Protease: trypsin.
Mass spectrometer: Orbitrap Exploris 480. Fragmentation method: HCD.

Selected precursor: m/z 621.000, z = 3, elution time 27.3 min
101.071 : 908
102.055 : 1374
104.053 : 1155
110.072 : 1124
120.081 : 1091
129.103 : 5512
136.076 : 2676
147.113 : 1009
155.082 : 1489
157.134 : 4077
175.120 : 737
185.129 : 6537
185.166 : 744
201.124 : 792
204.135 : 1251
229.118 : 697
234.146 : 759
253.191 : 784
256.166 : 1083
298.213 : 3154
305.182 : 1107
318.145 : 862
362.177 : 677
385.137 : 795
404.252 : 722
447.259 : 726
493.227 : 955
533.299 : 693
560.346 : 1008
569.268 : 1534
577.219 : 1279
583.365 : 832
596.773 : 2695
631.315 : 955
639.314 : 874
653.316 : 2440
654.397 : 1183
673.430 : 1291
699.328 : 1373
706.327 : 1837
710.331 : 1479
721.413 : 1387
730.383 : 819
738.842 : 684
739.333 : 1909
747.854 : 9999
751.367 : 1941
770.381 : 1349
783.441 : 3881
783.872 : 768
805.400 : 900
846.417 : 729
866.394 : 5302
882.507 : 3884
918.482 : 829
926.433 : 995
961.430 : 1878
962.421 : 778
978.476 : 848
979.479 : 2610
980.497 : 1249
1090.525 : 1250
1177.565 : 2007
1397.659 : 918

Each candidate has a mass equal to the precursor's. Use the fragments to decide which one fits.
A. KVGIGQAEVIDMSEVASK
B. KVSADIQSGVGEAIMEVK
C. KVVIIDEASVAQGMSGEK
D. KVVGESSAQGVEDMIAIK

A = KVGIGQAEVIDMSEVASK.

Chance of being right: 99%
Fragment assignments: y1 at 147.113; y2 at 234.146; y3 at 305.182; y4 at 404.252; y5 at 533.299; y7 at 751.367; y8 at 866.394; y9 at 979.479; b6 at 583.365; b7 at 654.397; b8 at 783.441; b9 at 882.507; y1-H2O at 129.103; imm(Q) at 101.071; imm(E) at 102.055; imm(M) at 104.053